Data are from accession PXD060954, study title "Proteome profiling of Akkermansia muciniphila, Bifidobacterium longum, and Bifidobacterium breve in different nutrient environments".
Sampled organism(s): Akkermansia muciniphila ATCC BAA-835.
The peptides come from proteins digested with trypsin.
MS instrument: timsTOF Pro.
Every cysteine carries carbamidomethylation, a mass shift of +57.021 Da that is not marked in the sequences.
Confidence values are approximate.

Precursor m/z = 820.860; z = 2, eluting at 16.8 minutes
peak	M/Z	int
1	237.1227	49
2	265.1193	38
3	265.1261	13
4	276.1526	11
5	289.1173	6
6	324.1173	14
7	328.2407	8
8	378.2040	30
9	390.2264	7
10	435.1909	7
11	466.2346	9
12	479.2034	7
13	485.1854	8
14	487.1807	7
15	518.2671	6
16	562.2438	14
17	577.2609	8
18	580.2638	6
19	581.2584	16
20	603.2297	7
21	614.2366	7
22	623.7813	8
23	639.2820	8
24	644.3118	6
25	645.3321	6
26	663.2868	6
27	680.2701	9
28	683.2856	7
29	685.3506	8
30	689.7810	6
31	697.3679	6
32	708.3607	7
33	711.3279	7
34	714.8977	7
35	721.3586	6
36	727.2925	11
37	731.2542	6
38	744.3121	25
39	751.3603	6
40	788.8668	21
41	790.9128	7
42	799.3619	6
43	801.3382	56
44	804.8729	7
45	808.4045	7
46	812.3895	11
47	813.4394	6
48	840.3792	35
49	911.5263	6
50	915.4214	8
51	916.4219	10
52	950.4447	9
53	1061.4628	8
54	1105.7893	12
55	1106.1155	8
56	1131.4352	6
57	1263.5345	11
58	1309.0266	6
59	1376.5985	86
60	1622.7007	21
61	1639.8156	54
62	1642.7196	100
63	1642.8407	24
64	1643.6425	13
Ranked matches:
1) TYLSDM[Oxidation]IGYDMTSK (0.99)
Mods: oxidation on M6
Bonds covered: 8 of 13
From protein: Major facilitator superfamily MFS_1 (Amuc_1424, B2UKX3)
Precursor neutral mass: 1639.705 Da
Order not shown by the fragments: T1-Y2, S4-D5, M11-K14
Identified fragments:
ion	m/z
a2	237.1227
b2	265.1193
b3	378.2040
y4	466.2346
b5-H2O	562.2438
b5	580.2638
y5	581.2584
b6	727.2925
y6	744.3121
precursor-CH4SO++	788.8668
y7	801.3382
a7	812.3895
b7	840.3792
y9	1061.4628
y11	1263.5345
y12	1376.5985